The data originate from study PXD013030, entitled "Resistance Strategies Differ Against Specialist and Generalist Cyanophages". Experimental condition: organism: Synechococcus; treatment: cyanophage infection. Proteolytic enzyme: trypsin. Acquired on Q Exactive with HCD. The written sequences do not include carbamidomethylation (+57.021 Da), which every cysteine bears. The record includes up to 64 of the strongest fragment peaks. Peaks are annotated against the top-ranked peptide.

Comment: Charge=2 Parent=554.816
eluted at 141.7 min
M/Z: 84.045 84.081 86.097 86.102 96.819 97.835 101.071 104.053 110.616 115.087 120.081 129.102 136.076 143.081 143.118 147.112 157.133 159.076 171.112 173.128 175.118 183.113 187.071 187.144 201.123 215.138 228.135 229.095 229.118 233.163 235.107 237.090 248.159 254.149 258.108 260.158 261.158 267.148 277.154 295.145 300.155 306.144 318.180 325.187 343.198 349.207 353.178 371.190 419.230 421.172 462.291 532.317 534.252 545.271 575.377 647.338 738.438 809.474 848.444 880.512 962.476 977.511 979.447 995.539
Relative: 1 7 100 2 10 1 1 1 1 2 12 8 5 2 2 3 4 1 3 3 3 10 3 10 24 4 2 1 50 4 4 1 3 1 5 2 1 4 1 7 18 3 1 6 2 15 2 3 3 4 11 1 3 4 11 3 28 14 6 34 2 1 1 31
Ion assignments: y1 (147.112) | y2 (248.159) | y3 (349.207) | y4 (462.291) | y5 (575.377) | y6 (738.438) | y7 (809.474) | y8 (880.512) | y9 (995.539) | b2 (229.118) | b3 (300.155) | b4 (371.190) | b5 (534.252) | b6 (647.338) | y1-H2O (129.102) | b4-H2O (353.178) | a2 (201.123) | a4 (343.198) | AA-CO internal (115.087) | AA internal (143.081) | DA-CO internal (159.076) | DA internal (187.071) | LT-CO internal (187.144) | LT internal (215.138) | AY internal (235.107) | DAA internal (258.108) | YL internal (277.154) | AAY internal (306.144) | AAYL internal (419.230) | DAAY internal (421.172) | imm. K-NH3 (84.081) | imm. L/I (86.097) | imm. Y (136.076)
Proposed peptide: IDAAYLLTTK [99%]
PTMs: none; Theoretical neutral mass: 1107.6176 Da; Share of listed intensity explained: 81%; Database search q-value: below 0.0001; Neutral mass: 1107.617 Da